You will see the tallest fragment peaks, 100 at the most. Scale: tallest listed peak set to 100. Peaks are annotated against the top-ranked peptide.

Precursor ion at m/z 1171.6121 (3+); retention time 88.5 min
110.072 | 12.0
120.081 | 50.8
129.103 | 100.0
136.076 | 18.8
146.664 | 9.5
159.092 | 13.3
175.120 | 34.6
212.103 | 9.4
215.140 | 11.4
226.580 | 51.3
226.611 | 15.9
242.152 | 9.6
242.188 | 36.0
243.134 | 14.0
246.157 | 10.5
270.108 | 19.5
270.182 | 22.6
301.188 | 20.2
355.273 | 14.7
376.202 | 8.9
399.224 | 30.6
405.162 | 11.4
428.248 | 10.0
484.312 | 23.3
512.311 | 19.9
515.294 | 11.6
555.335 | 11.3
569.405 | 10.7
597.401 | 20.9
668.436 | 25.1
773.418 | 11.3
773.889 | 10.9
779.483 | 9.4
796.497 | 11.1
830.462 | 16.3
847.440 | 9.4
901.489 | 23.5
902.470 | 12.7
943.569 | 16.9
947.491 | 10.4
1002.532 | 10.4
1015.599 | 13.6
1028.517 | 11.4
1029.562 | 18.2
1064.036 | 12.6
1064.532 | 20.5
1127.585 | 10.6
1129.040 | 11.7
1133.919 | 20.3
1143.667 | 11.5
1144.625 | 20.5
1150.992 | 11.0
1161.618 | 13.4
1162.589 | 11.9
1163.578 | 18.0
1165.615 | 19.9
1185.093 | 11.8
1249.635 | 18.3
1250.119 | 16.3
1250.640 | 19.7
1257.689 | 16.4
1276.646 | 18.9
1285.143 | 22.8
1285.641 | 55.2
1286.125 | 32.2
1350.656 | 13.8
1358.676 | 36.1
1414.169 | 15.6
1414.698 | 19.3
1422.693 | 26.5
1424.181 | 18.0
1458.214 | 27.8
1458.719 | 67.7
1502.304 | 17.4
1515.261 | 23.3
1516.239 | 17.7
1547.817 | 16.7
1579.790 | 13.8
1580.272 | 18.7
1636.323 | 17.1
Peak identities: 120.081 -> imm(F) | 175.120 -> y1 | 242.188 -> b2 | 246.157 -> y2 | 301.188 -> internal-KAT | 355.273 -> b3 | 484.312 -> b4 | 515.294 -> y9 2+ | 569.405 -> a5 | 597.401 -> b5 | 668.436 -> b6 | 773.889 -> y14 2+ | 779.483 -> b7-NH3 | 796.497 -> b7 | 830.462 -> y7 | 847.440 -> y15 2+ | 901.489 -> y8 | 902.470 -> y16-H2O 2+ | 943.569 -> b8 | 1028.517 -> y18 2+ | 1064.036 -> y19 2+ | 1064.532 -> y19 2+ iso1 | 1127.585 -> y10-NH3 | 1143.667 -> b10 | 1144.625 -> y10 | 1165.615 -> prec-NH3 3+ | 1185.093 -> y21 2+ | 1249.635 -> y22 2+ | 1257.689 -> y11 | 1276.646 -> y23-NH3 2+ | 1285.143 -> y23 2+ | 1285.641 -> y23 2+ iso1 | 1358.676 -> y24 2+ | 1414.169 -> y25-NH3 2+ | 1422.693 -> y25 2+ | 1458.214 -> y26 2+ | 1458.719 -> y26 2+ iso1
Putative peptide: LKLELAQFAELEAFSQFSSDLDKATQNQLAR selected as M+1
Conf.: 90%
Elemental formula: C156H247N41O51
Monoisotopic mass: 3510.7995 Da
Intensity explained: 50%
Protein: ATP synthase subunit alpha, chloroplastic (atpA, P56757)
Precursor neutral mass: 3511.814 Da (M+1 peak)
Order not shown by the fragments: L1-K2, L11-E12, F14-Q16, S18-D20, T25-L29

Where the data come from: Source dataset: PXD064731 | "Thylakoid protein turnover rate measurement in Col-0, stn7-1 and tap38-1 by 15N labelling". The sample under study is from Arabidopsis thaliana. Sample details: strain: Col-0; genotype: wild type; treatment: 15N metabolic labelling. Protein digestion was performed with trypsin. Peptides were fragmented with HCD and the spectra were recorded on Orbitrap Exploris 240.